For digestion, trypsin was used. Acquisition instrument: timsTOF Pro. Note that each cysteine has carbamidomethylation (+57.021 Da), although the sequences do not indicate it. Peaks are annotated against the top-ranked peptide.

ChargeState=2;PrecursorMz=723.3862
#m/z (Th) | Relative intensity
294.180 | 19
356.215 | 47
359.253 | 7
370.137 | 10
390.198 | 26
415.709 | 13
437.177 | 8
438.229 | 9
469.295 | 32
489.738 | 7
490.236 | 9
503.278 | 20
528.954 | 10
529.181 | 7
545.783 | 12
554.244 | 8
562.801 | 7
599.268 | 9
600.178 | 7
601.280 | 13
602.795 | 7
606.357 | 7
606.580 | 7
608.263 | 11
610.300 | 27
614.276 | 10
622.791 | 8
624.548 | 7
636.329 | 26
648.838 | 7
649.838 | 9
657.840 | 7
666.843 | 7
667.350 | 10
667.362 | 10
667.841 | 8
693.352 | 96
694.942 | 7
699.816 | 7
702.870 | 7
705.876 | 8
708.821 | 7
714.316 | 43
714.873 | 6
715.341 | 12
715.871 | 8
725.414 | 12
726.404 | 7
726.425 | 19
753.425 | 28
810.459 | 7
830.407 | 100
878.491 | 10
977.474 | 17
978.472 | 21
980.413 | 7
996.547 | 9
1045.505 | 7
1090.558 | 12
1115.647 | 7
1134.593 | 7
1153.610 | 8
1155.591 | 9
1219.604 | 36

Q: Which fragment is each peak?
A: {"294.180": "y2 +FK", "438.229": "y4 +GS", "636.329": "y6 +PT", "693.352": "y7 +G", "830.407": "y8 +H", "415.709": "y8++", "977.474": "y9 +F", "1090.558": "y10 +L", "545.783": "y10++", "1219.604": "y11 +E", "610.300": "y11++", "666.843": "y12++ +L", "356.215": "b3 +ILE", "469.295": "b4 +L", "753.425": "b6 +FH", "657.840": "y12-H2O++", "1134.593": "b11-H2O", "714.873": "precursor-NH3++", "390.198": "int. ELF", "503.278": "int. LELF", "667.350": "y12++ isotope", "978.472": "y9 isotope"}

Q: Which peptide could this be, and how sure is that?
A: ILELFHGPTGSFK (confidence 99%)

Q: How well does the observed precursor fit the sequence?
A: The calculated value is m/z 723.3930, and the resulting error is -9.4 ppm.

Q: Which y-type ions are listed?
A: y2, y4, y6, y7, y8, y9, y10, y11 and y12.